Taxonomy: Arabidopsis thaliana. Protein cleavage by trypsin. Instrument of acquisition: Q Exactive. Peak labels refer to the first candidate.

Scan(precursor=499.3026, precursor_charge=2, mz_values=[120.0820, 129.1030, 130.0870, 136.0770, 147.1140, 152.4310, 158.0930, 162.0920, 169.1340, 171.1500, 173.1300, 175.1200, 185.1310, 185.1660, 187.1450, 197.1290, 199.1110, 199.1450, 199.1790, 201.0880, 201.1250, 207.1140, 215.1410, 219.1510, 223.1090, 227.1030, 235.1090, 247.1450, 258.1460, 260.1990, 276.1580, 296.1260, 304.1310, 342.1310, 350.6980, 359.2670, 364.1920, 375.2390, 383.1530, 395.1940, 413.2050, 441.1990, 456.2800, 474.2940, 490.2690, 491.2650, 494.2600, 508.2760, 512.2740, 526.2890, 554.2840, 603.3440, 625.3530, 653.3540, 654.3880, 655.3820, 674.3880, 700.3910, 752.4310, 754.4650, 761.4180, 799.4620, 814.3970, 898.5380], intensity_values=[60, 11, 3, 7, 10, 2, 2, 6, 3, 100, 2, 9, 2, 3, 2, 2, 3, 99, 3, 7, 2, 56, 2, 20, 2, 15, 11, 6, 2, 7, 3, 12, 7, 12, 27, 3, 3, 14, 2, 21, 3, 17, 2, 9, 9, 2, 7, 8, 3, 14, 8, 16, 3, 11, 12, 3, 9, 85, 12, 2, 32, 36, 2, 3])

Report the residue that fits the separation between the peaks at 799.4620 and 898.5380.
Subtraction gives 99.0760, which matches the residue mass of valine (V) (99.0684).

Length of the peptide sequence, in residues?
9 residues in total.

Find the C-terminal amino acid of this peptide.
It is lysine (K).

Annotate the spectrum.
129.1030: y1-H2O | 130.0870: y1-NH3 | 147.1140: y1 | 169.1340: internal-VP-CO | 171.1500: a2 | 197.1290: internal-VP | 199.1110: internal-PE-CO | 199.1450: b2 | 227.1030: internal-PE | 260.1990: y2 | 342.1310: internal-PES[Formyl] | 350.6980: y6^2+ | 359.2670: y3 | 441.1990: internal-VPES[Formyl] | 456.2800: y4-H2O | 474.2940: y4 | 554.2840: internal-PES[Formyl]VL | 603.3440: y5 | 700.3910: y6 | 799.4620: y7 | 898.5380: y8

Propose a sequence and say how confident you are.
{"VVVPES[Formyl]VLK": "90%"}